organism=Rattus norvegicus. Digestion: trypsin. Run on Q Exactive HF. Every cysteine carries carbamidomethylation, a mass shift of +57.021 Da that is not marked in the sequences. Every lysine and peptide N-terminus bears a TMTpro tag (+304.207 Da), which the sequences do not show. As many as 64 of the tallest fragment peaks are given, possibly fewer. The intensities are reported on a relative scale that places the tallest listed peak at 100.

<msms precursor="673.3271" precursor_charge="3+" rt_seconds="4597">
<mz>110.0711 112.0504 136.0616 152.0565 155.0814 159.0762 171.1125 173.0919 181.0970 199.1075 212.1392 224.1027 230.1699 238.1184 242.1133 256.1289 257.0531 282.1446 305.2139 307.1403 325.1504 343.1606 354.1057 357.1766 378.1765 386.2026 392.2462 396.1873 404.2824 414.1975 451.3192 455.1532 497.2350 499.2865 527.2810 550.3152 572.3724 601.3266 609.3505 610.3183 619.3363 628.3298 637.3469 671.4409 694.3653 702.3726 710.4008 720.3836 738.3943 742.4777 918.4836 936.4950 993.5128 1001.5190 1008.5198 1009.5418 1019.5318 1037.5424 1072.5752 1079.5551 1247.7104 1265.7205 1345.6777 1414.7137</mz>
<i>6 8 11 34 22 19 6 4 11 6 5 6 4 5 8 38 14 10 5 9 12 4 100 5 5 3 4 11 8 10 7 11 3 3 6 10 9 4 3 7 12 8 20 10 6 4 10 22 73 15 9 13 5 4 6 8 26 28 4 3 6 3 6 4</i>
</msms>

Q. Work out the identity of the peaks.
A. y3 (354.1057) | b5 (738.3943) | y3-H3PO4 (256.1289) | b8 (1037.5424) | b8-H2O (1019.5318) | internal PG (155.0814) | b5-H2O (720.3836) | b4 (637.3469) | y2-H3PO4 (159.0762) | y2 (257.0531) | b7 (936.4950) | b4-H2O (619.3363) | internal TP-H2O (181.0970) | y4 (455.1532) | internal PGSTA (414.1975) | a5 (710.4008) | b3 (550.3152) | b7-H2O (918.4836) | a8 (1009.5418) | internal PGS (242.1133) | internal PGS-H2O (224.1027) | internal TP-CO (171.1125) | internal PGSTAI (527.2810) | internal TP (199.1075) | tag ion (305.2139) | y4-H3PO4 (357.1766) | internal TA (173.0919) | b1 (392.2462) | internal TPGS (343.1606) | a4 (609.3505)

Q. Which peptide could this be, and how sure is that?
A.
1) SGTSTPTTPGSTAITPGT[+79.9663], 99%

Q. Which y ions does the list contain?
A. y2, y3 and y4.

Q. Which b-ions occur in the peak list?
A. b1, b3, b4, b5, b7 and b8.

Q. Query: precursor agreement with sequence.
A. The mass error is +0.9 ppm, as the calculated m/z is 673.3265.